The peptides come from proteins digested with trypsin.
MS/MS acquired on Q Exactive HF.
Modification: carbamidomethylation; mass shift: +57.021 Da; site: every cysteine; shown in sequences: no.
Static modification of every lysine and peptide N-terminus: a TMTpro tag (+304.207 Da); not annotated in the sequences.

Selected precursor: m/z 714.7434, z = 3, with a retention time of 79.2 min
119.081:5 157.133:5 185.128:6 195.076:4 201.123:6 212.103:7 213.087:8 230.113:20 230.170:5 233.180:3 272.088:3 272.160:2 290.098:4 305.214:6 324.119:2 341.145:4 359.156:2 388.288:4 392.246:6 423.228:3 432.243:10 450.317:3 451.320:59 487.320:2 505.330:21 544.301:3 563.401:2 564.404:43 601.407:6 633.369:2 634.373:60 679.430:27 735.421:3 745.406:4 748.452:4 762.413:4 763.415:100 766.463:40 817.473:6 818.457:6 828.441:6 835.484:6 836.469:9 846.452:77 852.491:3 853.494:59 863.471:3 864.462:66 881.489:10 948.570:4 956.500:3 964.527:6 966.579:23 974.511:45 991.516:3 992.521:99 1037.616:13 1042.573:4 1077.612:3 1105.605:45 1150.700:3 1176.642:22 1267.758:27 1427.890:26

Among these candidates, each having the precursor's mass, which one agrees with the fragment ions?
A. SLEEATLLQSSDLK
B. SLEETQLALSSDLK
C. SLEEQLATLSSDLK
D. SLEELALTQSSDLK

The answer is B, SLEETQLALSSDLK.

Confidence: 0.99
Fragment ions:
int LA-CO 157.133
int LA 185.128
int LS 201.123
int TQ-H2O 212.103
int TQ 230.113
int SSD-H2O 272.088
int ALS 272.160
int SSD 290.098
tag ion 305.214
int ETQ-H2O 341.145
int ETQ 359.156
b(1) 392.246
y(1) 451.320
b(2)-H2O 487.320
b(2) 505.330
y(2) 564.404
b(3) 634.373
y(3) 679.430
a(4) 735.421
b(4)-H2O 745.406
y(4)-H2O 748.452
b(4) 763.415
y(4) 766.463
y(5)-H2O 835.484
y(5)-NH3 836.469
b(5)-H2O 846.452
y(5) 853.494
b(5) 864.462
y(6)-H2O 948.570
a(6) 964.527
y(6) 966.579
b(6)-H2O 974.511
b(6) 992.521
y(7) 1037.616
a(7) 1077.612
b(7) 1105.605
y(8) 1150.700
b(8) 1176.642